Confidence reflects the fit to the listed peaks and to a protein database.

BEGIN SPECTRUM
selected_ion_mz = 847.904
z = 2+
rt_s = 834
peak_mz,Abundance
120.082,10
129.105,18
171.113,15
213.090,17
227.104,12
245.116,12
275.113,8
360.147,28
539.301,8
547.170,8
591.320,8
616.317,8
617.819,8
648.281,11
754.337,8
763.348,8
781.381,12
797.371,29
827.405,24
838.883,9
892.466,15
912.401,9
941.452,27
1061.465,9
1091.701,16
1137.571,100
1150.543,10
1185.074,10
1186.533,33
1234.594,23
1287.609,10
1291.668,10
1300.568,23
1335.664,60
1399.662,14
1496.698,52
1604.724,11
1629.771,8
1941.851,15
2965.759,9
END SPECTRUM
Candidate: TPPVNPSREIEDPED
Confidence: almost certain, 99%
PTMs: none; Calculated mass: 1693.7795 Da; Intensity explained: 38%; Source protein: Calnexin (CANX, P27824); Measured neutral mass: 1693.793 Da; Order not fixed by the main ion series: P6-D12, P13-E14
Fragment annotation:
* 171.113 = a2
* 360.147 = y3
* 781.381 = b14^2+
* 797.371 = y14^2+
* 838.883 = precursor-H2O^2+
* 1186.533 = y10
* 1300.568 = y11
* 1335.664 = b12
* 1399.662 = y12
* 1496.698 = y13

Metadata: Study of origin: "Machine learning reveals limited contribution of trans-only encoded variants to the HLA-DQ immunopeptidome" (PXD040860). The sample analysed here came from Homo sapiens. Note that the peptides were measured with no protease digestion. The data come from TripleTOF 5600.